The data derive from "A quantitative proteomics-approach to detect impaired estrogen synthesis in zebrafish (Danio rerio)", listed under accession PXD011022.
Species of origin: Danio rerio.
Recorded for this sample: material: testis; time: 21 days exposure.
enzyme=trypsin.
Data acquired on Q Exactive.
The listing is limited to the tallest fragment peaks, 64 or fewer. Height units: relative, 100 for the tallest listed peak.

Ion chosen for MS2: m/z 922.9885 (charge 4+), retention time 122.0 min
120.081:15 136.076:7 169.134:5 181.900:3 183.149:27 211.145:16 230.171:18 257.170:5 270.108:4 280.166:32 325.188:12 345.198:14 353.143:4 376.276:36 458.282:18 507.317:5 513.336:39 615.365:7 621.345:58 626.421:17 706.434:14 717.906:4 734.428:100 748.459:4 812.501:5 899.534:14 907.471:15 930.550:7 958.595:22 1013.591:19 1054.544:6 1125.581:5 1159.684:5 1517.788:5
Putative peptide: [TMT6plex]-DIYLPVTVPINPDGTFSINEDFLSWIHK[TMT6plex] (0.90)
Modified residues: a TMT 6/10/11-plex tag on the N-terminus and a TMT 6/10/11-plex tag on K28
Formula: C168[13C]8H264N36[15N]2O48
Mass error: -9.4 ppm
Bonds covered: 12 of 27
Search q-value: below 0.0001
Species: Danio rerio
Measured neutral mass: 3687.925 Da
Labelled peaks: y1 376.276 | y2 513.336 | y2++ 257.170 | y3 626.421 | y4 812.501 | y5 899.534 | y7 1159.684 | y10 1517.788 | b1 345.198 | b2 458.282 | b3 621.345 | b4 734.428 | b6 930.550 | b7-H2O 1013.591 | a4 706.434 | internal-LP-CO 183.149 | internal-LP 211.145 | internal-PDG 270.108 | internal-PIN 325.188 | imm. F 120.081 | imm. Y 136.076 | intact tag 230.171
Apparently also in the isolation window: [TMT6plex]-GSLQYEFATEILQTPIQLMK[TMT6plex], charge 3, m/z 923.51; its peaks: y2 507.317 | b4 615.365 | y4 748.459 | b6 907.471 | y6 958.595 | b7 1054.544 | b8 1125.581